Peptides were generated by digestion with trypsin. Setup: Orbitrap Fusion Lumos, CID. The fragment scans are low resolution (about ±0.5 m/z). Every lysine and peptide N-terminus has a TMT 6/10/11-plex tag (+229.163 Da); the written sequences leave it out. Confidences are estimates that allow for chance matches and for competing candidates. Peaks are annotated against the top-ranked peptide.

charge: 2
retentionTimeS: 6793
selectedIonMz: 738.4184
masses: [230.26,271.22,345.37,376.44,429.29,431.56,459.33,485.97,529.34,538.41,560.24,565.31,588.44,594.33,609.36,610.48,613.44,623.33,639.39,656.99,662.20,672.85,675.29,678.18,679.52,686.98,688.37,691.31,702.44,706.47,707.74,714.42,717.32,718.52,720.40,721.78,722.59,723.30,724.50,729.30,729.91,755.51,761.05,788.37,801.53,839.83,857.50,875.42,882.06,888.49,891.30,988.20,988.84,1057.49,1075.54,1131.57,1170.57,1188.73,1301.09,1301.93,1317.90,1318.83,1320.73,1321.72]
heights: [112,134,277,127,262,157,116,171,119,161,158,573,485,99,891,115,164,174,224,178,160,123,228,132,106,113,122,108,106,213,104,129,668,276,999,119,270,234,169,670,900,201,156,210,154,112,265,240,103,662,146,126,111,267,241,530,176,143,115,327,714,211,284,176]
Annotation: 729.30 precursor-H2O²⁺, 888.49 y(8), 1131.57 y(10), 588.44 b(3), 1301.93 b(10), 345.37 b(1), 1057.49 b(8)-H2O, 857.50 b(6)-H2O, 1075.54 b(8), 875.42 b(6), 675.29 b(4), 788.37 b(5), 1170.57 b(9)-H2O, 560.24 a(3), 801.53 y(7), 1188.73 b(9), 271.22 y(2)-NH3, 688.37 y(6), 459.33 b(2)
Proposed peptides:
* DNESLSLSILR | 0.99
Modified residues: only the fixed ones | Elemental formula: C60[13C]4H111N16[15N]O22 | Precursor mass error: +1.9 ppm | Cleavages seen: 9 of 10 | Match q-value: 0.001